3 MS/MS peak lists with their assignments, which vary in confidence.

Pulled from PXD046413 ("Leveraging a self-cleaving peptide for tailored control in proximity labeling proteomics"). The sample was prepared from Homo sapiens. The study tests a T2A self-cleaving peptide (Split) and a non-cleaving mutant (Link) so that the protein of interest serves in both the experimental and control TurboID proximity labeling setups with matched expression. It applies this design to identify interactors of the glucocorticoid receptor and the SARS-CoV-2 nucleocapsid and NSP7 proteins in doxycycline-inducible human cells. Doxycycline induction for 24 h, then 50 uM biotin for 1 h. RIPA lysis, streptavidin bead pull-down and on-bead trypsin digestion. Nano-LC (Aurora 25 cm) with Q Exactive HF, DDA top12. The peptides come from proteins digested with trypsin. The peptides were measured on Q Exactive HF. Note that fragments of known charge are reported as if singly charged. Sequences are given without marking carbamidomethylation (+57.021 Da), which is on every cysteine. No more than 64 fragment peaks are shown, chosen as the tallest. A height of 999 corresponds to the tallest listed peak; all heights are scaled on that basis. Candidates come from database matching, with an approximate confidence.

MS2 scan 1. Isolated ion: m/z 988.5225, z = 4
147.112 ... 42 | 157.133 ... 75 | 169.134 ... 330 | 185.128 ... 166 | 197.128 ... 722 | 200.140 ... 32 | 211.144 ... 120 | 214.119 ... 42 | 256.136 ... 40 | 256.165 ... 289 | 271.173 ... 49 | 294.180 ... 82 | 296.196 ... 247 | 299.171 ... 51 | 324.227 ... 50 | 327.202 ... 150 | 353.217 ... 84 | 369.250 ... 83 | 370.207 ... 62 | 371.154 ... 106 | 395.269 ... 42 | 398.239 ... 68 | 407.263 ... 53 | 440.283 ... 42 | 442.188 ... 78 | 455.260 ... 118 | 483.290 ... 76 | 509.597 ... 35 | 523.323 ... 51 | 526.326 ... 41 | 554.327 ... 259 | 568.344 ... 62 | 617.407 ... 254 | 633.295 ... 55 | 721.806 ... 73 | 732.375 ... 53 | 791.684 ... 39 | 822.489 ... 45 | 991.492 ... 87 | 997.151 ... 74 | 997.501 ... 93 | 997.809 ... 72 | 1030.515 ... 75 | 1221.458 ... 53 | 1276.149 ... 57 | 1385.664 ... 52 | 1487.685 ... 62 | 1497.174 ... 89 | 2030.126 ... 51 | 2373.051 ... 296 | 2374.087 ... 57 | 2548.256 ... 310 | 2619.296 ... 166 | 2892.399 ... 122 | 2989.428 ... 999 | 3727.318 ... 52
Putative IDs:
1) AIAIAAGVPVVPGTDAPITSLHEAHEFSNTYGFPIIFK	90%
Fragment ions:
147.112 ... 42 "y1" | 157.133 ... 75 "a2" | 169.134 ... 330 "internal VP-CO" | 185.128 ... 166 "b2" | 197.128 ... 722 "internal VP" | 200.140 ... 32 "?" | 211.144 ... 120 "internal PI" | 214.119 ... 42 "?" | 256.136 ... 40 "?" | 256.165 ... 289 "b3" | 271.173 ... 49 "?" | 294.180 ... 82 "y2" | 296.196 ... 247 "internal VPV" | 299.171 ... 51 "internal AAGV" | 324.227 ... 50 "internal PII" | 327.202 ... 150 "internal AIAA" | 353.217 ... 84 "internal GVPV" | 369.250 ... 83 "b4" | 370.207 ... 62 "?" | 371.154 ... 106 "internal PGTD" | 395.269 ... 42 "?" | 398.239 ... 68 "?" | 407.263 ... 53 "y3" | 440.283 ... 42 "b5" | 442.188 ... 78 "internal PGTDA" | 455.260 ... 118 "?" | 483.290 ... 76 "?" | 509.597 ... 35 "?" | 523.323 ... 51 "?" | 526.326 ... 41 "?" | 554.327 ... 259 "?" | 568.344 ... 62 "b7" | 617.407 ... 254 "y5" | 633.295 ... 55 "?" | 721.806 ... 73 "?" | 732.375 ... 53 "?" | 791.684 ... 39 "?" | 822.489 ... 45 "?" | 991.492 ... 87 "?" | 997.151 ... 74 "y27+++" | 997.501 ... 93 "?" | 997.809 ... 72 "?" | 1030.515 ... 75 "?" | 1221.458 ... 53 "?" | 1276.149 ... 57 "?" | 1385.664 ... 52 "?" | 1487.685 ... 62 "?" | 1497.174 ... 89 "?" | 2030.126 ... 51 "?" | 2373.051 ... 296 "?" | 2374.087 ... 57 "?" | 2548.256 ... 310 "y22" | 2619.296 ... 166 "y23" | 2892.399 ... 122 "y26" | 2989.428 ... 999 "y27" | 3727.318 ... 52 "?"

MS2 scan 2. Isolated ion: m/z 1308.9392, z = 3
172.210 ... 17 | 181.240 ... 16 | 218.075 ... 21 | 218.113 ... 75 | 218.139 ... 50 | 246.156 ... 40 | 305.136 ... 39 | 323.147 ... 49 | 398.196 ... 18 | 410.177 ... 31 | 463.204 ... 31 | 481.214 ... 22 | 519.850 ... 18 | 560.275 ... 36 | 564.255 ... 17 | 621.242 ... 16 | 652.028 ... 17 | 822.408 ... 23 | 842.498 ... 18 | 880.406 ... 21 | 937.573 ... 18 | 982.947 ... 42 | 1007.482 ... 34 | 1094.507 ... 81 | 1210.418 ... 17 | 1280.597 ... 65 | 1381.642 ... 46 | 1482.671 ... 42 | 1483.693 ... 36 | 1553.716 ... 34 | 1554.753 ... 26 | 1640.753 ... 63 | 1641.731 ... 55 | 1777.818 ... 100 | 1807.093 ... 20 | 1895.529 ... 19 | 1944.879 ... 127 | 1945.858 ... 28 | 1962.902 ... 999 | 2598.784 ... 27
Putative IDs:
1) VLAPATFYAICQQDSCHQEQVCEVIASYAHLCR	40%
2) other	60%
Fragment ions:
172.210 ... 17 "?" | 181.240 ... 16 "?" | 218.075 ... 21 "?" | 218.113 ... 75 "?" | 218.139 ... 50 "?" | 246.156 ... 40 "?" | 305.136 ... 39 "?" | 323.147 ... 49 "?" | 398.196 ... 18 "?" | 410.177 ... 31 "?" | 463.204 ... 31 "?" | 481.214 ... 22 "?" | 519.850 ... 18 "?" | 560.275 ... 36 "?" | 564.255 ... 17 "?" | 621.242 ... 16 "?" | 652.028 ... 17 "?" | 822.408 ... 23 "?" | 842.498 ... 18 "?" | 880.406 ... 21 "?" | 937.573 ... 18 "?" | 982.947 ... 42 "?" | 1007.482 ... 34 "?" | 1094.507 ... 81 "?" | 1210.418 ... 17 "?" | 1280.597 ... 65 "?" | 1381.642 ... 46 "?" | 1482.671 ... 42 "?" | 1483.693 ... 36 "?" | 1553.716 ... 34 "b27++" | 1554.753 ... 26 "?" | 1640.753 ... 63 "?" | 1641.731 ... 55 "?" | 1777.818 ... 100 "?" | 1807.093 ... 20 "?" | 1895.529 ... 19 "?" | 1944.879 ... 127 "b17-H2O" | 1945.858 ... 28 "b17-NH3" | 1962.902 ... 999 "b17" | 2598.784 ... 27 "?"

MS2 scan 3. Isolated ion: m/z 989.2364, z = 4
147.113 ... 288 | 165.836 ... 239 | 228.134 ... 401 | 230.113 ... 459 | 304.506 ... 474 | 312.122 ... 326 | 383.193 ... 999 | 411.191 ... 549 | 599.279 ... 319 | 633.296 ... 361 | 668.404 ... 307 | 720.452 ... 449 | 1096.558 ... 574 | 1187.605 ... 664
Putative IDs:
1) [-17.0265]-QEAVFENLDKPGETQVISYEM[+15.9949]LHVTPPM[+15.9949]SPPDVLK	60%
2) other	40%
Fragment ions:
147.113 ... 288 "y1" | 165.836 ... 239 "?" | 228.134 ... 401 "?" | 230.113 ... 459 "?" | 304.506 ... 474 "?" | 312.122 ... 326 "b3" | 383.193 ... 999 "a4" | 411.191 ... 549 "b4" | 599.279 ... 319 "?" | 633.296 ... 361 "?" | 668.404 ... 307 "y6" | 720.452 ... 449 "?" | 1096.558 ... 574 "?" | 1187.605 ... 664 "?"